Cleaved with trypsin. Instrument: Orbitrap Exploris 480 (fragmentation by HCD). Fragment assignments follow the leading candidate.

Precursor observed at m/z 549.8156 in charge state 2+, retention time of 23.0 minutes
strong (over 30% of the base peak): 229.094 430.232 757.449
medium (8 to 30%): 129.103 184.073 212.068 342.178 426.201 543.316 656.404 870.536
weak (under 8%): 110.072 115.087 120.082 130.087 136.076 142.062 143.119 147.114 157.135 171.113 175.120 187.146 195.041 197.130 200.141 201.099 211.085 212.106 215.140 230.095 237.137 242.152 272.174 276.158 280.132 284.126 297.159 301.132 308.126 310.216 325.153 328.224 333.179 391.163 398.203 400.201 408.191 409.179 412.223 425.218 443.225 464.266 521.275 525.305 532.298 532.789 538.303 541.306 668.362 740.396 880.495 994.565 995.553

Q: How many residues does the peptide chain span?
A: Residue count: 10.

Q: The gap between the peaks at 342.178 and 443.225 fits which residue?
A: The separation is 101.047, consistent with threonine (T) at residue mass 101.048.

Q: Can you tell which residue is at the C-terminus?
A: Lysine, written K.

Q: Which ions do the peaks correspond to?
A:
mz,ion
147.114,y1
276.158,y2
333.179,y3
430.232,y4
543.316,y5
656.404,y6
757.449,y7
870.536,y8
229.094,b2
342.178,b3
443.225,b4
129.103,y1-H2O
130.087,y1-NH3
412.223,y4-H2O
525.305,y5-H2O
211.085,b2-H2O
212.068,b2-NH3
325.153,b3-NH3
425.218,b4-H2O
426.201,b4-NH3
538.303,b5-H2O
201.099,a2
541.306,prec-NH3++
187.146,IT-CO internal
197.130,IT-H2O internal
215.140,IT internal
284.126,PGE internal
310.216,ITI-H2O internal
328.224,ITI internal

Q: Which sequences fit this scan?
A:
1) NNITIIPGEK, 99%

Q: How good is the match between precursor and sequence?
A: The deviation from the calculated m/z of 549.8113 is +7.8 ppm.

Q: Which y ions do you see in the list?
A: y1, y2, y3, y4, y5, y6, y7 and y8.